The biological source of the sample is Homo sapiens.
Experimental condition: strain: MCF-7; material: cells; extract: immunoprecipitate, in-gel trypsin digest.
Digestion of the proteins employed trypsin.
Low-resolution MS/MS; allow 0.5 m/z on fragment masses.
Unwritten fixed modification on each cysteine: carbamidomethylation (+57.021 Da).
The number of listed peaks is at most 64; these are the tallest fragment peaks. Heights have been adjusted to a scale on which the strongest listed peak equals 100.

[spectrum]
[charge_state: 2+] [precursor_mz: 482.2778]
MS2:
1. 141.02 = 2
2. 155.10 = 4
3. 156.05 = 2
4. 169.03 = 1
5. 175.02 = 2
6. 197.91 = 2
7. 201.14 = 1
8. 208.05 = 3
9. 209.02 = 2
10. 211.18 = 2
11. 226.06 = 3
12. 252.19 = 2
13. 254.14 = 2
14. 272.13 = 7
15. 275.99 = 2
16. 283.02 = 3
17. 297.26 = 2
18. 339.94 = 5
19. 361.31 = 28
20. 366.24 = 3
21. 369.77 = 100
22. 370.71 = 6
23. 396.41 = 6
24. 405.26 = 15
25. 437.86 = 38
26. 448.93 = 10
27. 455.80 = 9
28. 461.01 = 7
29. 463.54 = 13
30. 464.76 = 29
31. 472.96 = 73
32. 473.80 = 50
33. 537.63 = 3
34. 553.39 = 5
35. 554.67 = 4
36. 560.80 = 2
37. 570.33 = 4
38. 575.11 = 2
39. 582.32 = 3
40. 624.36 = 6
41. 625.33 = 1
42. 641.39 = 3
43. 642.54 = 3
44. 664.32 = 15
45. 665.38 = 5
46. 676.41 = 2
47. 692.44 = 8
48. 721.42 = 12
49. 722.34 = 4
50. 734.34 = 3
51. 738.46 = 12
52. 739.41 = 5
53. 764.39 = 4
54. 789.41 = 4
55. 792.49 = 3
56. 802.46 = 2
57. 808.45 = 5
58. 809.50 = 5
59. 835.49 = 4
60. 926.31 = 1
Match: GPAPAAARPR
Match probability: 0.99
Alternative assignments: none in contention
PTMs: none; Molecular formula: C41H70N16O11; Theoretical neutral mass: 962.5410 Da; Precursor error: +0.1 ppm; Protein: Protein CBFA2T3 (CBFA2T3, O75081); Protein positions: 447-456; Organism: Homo sapiens; Residues the ladder does not order: G1-P2, A6-R8
Identified fragments: 272.13 (y2), 570.33 (y5), 641.39 (y6), 738.46 (y7), 369.77 (y7^2), 809.50 (y8), 405.26 (y8^2), 155.10 (b2), 226.06 (b3), 692.44 (b8), 789.41 (b9), 254.14 (y2-H2O), 553.39 (y5-NH3), 624.36 (y6-NH3), 721.42 (y7-NH3), 792.49 (y8-NH3), 208.05 (b3-H2O), 366.24 (a5), 664.32 (a8), 472.96 (prec-H2O^2), 625.33 (y6-NH3+i), 722.34 (y7-NH3+i), 739.41 (y7+i)